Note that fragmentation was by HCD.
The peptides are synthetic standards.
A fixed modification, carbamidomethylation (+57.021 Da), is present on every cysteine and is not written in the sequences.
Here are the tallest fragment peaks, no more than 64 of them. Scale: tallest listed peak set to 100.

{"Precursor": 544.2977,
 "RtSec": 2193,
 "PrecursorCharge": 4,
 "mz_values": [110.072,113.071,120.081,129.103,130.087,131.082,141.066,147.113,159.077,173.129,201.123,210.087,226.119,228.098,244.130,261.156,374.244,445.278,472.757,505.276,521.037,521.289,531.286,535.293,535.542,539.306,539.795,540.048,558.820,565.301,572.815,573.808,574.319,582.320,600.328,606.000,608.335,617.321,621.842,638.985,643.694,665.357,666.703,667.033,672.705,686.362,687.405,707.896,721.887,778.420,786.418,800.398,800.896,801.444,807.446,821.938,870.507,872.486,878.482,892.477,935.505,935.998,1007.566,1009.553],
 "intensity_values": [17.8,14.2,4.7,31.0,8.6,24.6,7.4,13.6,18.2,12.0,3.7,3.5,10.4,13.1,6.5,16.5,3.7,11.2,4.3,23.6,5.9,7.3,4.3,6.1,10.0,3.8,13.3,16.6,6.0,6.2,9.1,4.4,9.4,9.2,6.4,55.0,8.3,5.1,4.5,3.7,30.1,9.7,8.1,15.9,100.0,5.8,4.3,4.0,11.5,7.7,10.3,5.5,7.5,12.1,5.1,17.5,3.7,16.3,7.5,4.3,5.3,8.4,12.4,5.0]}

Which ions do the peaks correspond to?
- 147.11: y1 +K
- 261.16: y2 +N
- 131.08: y2 2+
- 374.24: y3 +L
- 445.28: y4 +A
- 574.32: y5 +E
- 687.41: y6 +I
- 801.44: y7 +N
- 872.49: y8 +A
- 1009.55: y9 +H
- 505.28: y9 2+
- 573.81: y10 2+ +H
- 617.32: y11 2+ +S
- 539.31: y14 3+ +RLL
- 582.32: y15 3+ +E
- 606.00: y16 3+ +A
- 643.69: y17 3+ +L
- 672.71: y18 3+ +S
- 159.08: b2 +GT
- 129.10: y1-H2O
- 130.09: y1-NH3
- 244.13: y2-NH3
- 665.36: y12-NH3 2+
- 721.89: y13-NH3 2+
- 141.07: b2-H2O
- 228.10: b3-H2O
- 539.80: prec-H2O 4+
- 173.13: int(SL-CO)
- 201.12: int(SL)
- 110.07: immonium H
- 540.05: prec-H2O 4+ isotope

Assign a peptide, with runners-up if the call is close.
GTSLAERLLSHHANIEALNK (confidence 99%)

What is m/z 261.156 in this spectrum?
Peak m/z 261.156 -> y2: the last 2 residues (NK), charge 1+.

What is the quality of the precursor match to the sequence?
The theoretical m/z is 544.2974, which gives an error of +0.6 ppm.

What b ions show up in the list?
b2.